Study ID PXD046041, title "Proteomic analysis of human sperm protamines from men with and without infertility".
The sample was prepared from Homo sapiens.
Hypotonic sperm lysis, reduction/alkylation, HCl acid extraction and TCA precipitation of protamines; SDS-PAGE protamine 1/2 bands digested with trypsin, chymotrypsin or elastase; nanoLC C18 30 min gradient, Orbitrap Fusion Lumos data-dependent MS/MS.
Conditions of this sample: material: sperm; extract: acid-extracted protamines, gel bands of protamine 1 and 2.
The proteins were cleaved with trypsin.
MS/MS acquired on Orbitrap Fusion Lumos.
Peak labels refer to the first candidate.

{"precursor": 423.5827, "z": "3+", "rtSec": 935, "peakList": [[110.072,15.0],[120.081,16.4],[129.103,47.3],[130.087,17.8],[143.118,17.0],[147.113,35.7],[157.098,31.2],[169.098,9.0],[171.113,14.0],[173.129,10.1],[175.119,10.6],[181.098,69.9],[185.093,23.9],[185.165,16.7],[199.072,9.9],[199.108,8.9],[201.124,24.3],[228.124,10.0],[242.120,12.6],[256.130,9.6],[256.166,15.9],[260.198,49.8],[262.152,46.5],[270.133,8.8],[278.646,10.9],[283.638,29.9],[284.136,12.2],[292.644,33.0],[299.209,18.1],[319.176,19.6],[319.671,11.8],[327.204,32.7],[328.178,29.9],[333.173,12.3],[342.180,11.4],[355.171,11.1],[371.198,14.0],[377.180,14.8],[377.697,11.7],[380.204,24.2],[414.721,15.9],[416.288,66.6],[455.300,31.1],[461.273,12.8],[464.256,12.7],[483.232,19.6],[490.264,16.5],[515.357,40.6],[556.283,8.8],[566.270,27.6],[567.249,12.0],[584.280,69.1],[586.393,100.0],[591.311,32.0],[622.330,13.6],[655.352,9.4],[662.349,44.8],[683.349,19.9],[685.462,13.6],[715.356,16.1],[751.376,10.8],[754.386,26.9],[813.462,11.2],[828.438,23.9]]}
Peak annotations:
129.103 → y1-H2O
130.087 → y1-NH3
147.113 → y1
260.198 → y2
377.697 → b6^2
515.357 → y4
754.386 → b6
Proposed sequence: EERELPRVIK
Confidence in the match: 0.85
Precursor mass error: +1.1 ppm; Matched intensity: 15%; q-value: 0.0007; Source protein: Rho GTPase-activating protein 28 (ARHGAP28, Q9P2N2); Position in protein: 198-207; Protein's organism: Homo sapiens; Precursor neutral mass: 1267.726 Da; Order not fixed by the main ion series: E1-P6, R7-V8